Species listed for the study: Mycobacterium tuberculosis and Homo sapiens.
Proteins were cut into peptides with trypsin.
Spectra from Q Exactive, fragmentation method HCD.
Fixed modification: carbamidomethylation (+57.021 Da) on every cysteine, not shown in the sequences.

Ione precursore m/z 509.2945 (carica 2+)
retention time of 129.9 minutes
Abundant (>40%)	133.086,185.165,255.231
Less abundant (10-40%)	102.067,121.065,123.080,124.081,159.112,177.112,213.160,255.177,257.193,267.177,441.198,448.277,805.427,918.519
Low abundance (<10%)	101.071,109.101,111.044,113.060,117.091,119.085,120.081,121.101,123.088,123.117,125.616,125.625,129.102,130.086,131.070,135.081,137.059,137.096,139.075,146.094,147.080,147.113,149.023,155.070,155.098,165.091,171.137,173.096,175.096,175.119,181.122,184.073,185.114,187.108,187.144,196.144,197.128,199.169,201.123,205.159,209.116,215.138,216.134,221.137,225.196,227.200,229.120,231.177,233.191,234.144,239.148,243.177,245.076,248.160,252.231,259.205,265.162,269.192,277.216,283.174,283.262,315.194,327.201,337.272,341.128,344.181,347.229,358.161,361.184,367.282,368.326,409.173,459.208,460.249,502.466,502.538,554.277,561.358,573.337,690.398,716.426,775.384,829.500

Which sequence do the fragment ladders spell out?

At charge 2+, a precursor m/z of 509.2945 gives a neutral mass of 1016.574 Da.

The y series is read from the C-terminus and starts from water plus a proton (19.018):
y1 147.113: +128.095 = K
y2 234.144: +87.031 = S
y3 347.229: +113.085 = L/I
y4 448.277: +101.048 = T
y5 561.358: +113.081 = L/I
y6 690.398: +129.040 = E
y7 805.427: +115.029 = D
y8 918.519: +113.092 = L/I
Taking the last y ion from MH+ leaves 99.06 = V

Sequence matched: VLDELTLSK (theoretical mass 1016.575 Da). Note that the steps do not separate L from I.

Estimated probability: 0.99
Labelled peaks: 147.113 (y_1) | 234.144 (y_2) | 347.229 (y_3) | 448.277 (y_4) | 561.358 (y_5) | 690.398 (y_6) | 805.427 (y_7) | 918.519 (y_8) | 213.160 (b_2) | 129.102 (y_1-H2O) | 130.086 (y_1-NH3) | 216.134 (y_2-H2O) | 185.165 (a_2) | 344.181 (internal ELT) | 358.161 (internal LDE) | 459.208 (internal DELT)